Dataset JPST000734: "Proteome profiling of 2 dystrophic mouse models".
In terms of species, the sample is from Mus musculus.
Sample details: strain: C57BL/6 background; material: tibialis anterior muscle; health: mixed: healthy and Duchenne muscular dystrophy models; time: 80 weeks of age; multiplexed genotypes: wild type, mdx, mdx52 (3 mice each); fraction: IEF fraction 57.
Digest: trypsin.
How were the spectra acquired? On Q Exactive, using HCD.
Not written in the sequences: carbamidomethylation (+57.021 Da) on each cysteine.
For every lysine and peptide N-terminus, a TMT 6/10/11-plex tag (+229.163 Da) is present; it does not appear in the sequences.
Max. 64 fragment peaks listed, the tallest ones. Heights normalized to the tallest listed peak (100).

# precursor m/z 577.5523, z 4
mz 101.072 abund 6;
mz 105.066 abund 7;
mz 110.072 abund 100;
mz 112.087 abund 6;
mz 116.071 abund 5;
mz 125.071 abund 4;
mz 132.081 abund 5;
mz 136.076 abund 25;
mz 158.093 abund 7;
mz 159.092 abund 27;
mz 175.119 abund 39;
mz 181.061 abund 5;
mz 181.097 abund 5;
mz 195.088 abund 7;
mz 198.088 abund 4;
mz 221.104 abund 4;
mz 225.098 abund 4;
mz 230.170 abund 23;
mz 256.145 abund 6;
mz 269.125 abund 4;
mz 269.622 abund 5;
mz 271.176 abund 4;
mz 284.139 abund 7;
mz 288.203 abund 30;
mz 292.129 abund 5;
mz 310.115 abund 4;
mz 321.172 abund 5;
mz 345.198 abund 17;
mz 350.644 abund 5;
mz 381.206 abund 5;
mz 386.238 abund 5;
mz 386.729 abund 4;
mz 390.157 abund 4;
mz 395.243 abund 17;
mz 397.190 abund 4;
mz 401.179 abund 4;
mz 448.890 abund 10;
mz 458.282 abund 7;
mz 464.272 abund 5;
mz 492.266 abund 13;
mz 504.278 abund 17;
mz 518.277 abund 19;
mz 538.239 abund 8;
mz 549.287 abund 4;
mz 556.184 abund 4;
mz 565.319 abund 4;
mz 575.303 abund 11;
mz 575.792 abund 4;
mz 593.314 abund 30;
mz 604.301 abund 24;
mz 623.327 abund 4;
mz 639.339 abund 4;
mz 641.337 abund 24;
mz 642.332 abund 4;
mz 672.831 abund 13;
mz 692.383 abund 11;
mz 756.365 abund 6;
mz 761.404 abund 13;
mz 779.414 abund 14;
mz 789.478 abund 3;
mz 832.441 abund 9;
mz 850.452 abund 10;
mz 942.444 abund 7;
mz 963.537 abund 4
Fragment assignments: 175.119 y1, 789.478 y4, 395.243 y4²⁺, 518.277 y6²⁺, 575.792 y7²⁺, 604.301 y8²⁺, 672.831 y9²⁺, 448.890 y9³⁺, 345.198 b1, 492.266 b2, 593.314 b3, 692.383 b4, 779.414 b5, 850.452 b6, 963.537 b7, 158.093 y1-NH3, 386.238 y4-H2O²⁺, 386.729 y4-NH3²⁺, 575.303 b3-H2O, 761.404 b5-H2O, 832.441 b6-H2O, 464.272 a2, 565.319 a3, 195.088 internal HG, 310.115 internal HGD, 101.072 Q immonium, 110.072 H immonium, 112.087 R-NH3 immonium, 230.170 cleaved tag
What it could be:
1) DFTVSALHGDMDQKER (prob. 99%)
Modified residues: only the fixed ones
Calculated mass: 2306.1731 Da
Precursor error: +3.0 ppm
Cleavages seen: 12 of 15
Organism: Mus musculus